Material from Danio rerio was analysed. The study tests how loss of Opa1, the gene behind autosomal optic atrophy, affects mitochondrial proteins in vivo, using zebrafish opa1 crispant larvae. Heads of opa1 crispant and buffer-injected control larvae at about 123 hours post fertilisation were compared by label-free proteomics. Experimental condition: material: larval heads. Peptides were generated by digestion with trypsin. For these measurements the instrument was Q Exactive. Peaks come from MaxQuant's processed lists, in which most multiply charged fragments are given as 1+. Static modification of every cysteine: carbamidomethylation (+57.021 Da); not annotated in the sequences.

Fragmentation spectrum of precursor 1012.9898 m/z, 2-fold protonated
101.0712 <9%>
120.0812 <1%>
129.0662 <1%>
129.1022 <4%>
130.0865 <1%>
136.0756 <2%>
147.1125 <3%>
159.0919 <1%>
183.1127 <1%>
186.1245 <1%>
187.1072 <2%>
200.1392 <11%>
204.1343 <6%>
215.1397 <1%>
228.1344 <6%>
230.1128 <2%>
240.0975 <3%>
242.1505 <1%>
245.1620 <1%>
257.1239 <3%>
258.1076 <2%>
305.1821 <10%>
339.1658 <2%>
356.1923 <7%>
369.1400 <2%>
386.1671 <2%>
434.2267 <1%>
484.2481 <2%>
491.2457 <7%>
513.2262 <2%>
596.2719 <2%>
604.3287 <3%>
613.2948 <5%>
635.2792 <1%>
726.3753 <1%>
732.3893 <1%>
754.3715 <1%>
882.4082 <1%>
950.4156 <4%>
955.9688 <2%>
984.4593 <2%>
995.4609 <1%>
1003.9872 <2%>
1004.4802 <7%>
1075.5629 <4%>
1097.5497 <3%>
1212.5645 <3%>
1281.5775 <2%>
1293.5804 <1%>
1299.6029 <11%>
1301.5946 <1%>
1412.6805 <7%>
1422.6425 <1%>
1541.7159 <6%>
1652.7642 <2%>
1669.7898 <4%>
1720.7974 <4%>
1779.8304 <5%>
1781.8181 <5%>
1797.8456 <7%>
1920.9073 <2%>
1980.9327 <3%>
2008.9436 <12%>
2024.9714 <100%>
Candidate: NLQQEISDLTEQLGETGK plus a sodium ion in place of a proton (+21.982 Da), site not determined
How sure: low, 45%
Other contenders: NLQQEISDLTEQIGETGK + a sodium ion in place of a proton (+21.982 Da) (site open) [low, 45%]
I/L variants: identical fragment masses.
Observed mass: 2023.965 Da
Fragment matches under the best match:
imm Q 101.0712
y1-H2O 129.1022
y1-NH3 130.0865
y1 147.1125
y2-H2O 186.1245
y2-NH3 187.1072
a2 200.1392
y2 204.1343
int(LT) 215.1397
b2 228.1344
int(QE-CO) 230.1128
int(QE-H2O) 240.0975
int(LQ) 242.1505
int(QQ) 257.1239
int(QE) 258.1076
y3 305.1821
b3-NH3 339.1658
b3 356.1923
int(QQE) 386.1671
y4 434.2267
b4 484.2481
y5 491.2457
b5-NH3 596.2719
y6 604.3287
b5 613.2948
b6 726.3753
y7 732.3893
b8 950.4156
y17++ 955.9688
precursor-H2O++ 1003.9872
precursor-NH3++ 1004.4802
y10 1075.5629
y11 1212.5645
b11 1293.5804
y12 1299.6029
y13 1412.6805
y14 1541.7159
y15-NH3 1652.7642
y15 1669.7898
b15 1720.7974
y16-H2O 1779.8304
y16 1797.8456
precursor 2024.9714